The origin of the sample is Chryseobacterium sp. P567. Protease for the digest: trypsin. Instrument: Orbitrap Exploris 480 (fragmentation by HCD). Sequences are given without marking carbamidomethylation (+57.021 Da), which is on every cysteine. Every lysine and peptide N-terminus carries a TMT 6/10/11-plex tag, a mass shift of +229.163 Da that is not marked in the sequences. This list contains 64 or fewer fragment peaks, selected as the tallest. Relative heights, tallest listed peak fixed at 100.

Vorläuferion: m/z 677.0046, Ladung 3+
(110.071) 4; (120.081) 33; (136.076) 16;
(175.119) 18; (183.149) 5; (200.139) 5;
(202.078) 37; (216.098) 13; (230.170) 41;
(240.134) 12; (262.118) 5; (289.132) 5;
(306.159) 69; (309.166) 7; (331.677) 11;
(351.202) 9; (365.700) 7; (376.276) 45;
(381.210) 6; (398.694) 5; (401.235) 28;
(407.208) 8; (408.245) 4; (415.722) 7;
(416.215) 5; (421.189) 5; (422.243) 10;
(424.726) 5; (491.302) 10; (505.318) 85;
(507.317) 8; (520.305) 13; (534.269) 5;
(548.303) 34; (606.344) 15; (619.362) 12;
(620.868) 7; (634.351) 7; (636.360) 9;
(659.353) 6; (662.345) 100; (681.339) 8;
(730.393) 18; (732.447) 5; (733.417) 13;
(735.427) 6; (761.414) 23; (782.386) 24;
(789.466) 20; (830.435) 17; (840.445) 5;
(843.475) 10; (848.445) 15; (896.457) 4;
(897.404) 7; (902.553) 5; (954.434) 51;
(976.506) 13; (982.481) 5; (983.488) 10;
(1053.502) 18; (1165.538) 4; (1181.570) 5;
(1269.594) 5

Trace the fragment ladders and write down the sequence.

The precursor sits at m/z 677.0046 with charge 3+, so the neutral mass is 2027.992 Da.

y ions read from the C-terminal end; the starting point is water plus a proton (19.018):
y1 175.119: +156.101 = R
y2 306.159: +131.040 = M
y3 421.189: +115.030 = D
y4 534.269: +113.080 = L/I
y5 681.339: +147.070 = F
y6 782.386: +101.047 = T
y7 897.404: +115.018 = D
y8 954.434: +57.030 = G
y9 1053.502: +99.068 = V
y10 1181.570: +128.068 = Q
Step from the last y ion to MH+: 847.43 = an open gap

We read the b series from the N-terminus, starting from a proton (1.007):
b2 401.235: +400.228 = a gap consistent with G + N, after taking off the terminal +229.16
b3 548.303: +147.068 = F
b4 662.345: +114.042 = N
b5 761.414: +99.069 = V
b6 848.445: +87.031 = S
b7 976.506: +128.061 = Q

Sequence with mass gaps: [400.228]FNVSQVGDTFLDMR. Leu and Ile weigh the same, so both are written L.

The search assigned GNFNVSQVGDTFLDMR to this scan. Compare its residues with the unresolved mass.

[TMT6plex]-GN accounts for the 400.228 gap (calc. 400.227).
Whole peptide: calculated 2027.994 Da, measured 2027.992.

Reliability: firm
Ions assigned:
662.345 b4
306.159 y2
954.434 y8
230.170 tag ion
548.303 b3
120.081 imm F
401.235 b2
782.386 y6
761.414 b5
1053.502 y9
175.119 y1
830.435 b6-18
848.445 b6
216.098 int(SQ)
733.417 a5
976.506 b7
520.305 a3
681.339 y5
897.404 y7
634.351 a4
262.118 int(NF)
421.189 y3
1181.570 y10
289.132 y2-17
534.269 y4